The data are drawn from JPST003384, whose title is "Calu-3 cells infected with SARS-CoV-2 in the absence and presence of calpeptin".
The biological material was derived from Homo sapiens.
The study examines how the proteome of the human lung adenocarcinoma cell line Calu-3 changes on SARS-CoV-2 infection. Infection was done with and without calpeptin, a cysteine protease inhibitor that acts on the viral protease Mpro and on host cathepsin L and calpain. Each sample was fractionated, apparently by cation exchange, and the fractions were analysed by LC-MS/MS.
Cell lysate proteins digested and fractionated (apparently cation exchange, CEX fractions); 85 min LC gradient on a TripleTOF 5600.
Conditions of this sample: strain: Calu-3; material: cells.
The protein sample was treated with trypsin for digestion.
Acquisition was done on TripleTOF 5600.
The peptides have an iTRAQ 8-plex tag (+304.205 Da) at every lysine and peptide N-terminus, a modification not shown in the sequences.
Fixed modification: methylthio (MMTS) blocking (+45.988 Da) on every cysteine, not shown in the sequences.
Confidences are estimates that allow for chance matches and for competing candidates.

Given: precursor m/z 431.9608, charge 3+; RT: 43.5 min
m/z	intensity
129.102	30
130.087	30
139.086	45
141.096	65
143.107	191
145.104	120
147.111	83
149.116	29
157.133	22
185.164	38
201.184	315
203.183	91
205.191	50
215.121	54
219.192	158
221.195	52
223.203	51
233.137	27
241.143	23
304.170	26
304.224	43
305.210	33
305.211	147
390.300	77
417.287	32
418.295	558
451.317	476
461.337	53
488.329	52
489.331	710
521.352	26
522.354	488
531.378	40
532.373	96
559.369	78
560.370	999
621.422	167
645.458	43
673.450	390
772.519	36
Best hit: LAAIVAK
Probability: 0.99
PTMs: only the fixed ones
Explained intensity: 70%
Bond coverage: 6 of 6
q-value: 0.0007
Order not shown by the fragments: none
Fragment annotation: whole tag (305.211) | a(1) (390.300) | b(1) (418.295) | y(1) (451.317) | a(2) (461.337) | b(2) (489.331) | y(2) (522.354) | a(3) (532.373) | b(3) (560.370) | y(3) (621.422) | a(4) (645.458) | b(4) (673.450) | b(5) (772.519)